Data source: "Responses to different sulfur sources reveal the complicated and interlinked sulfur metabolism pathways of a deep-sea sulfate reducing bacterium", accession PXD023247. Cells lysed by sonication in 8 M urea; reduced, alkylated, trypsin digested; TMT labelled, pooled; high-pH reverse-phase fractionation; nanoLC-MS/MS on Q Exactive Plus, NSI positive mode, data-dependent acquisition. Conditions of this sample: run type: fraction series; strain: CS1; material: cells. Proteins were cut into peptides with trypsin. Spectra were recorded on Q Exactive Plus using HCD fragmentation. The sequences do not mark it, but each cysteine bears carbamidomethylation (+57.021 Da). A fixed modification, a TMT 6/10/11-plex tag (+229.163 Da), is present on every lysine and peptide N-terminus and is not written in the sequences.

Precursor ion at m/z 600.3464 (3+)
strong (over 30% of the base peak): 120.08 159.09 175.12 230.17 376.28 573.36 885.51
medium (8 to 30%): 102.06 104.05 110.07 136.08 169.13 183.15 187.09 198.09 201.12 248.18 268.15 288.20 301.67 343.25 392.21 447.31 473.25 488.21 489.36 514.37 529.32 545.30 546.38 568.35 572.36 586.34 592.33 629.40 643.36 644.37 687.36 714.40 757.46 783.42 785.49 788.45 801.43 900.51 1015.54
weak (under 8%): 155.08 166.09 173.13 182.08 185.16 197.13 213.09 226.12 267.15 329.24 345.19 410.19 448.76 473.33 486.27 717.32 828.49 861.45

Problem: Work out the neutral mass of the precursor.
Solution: By the relation M = (m/z − 1.00728) × 3, M is 1798.017 Da.

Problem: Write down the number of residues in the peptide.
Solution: 16 amino acid residues.

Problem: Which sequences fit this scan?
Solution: AGDLGASLGALVQEIR
ID confidence: confident, 99%

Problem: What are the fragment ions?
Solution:
- imm E, 102.06
- y1, 175.12
- intact tag, 230.17
- y2, 288.20
- b3, 473.25
- y4, 545.30
- b4, 586.34
- b5, 643.36
- y5, 644.37
- b6, 714.40
- y6, 757.46
- b7-H2O, 783.42
- b7, 801.43
- y7, 828.49
- y8, 885.51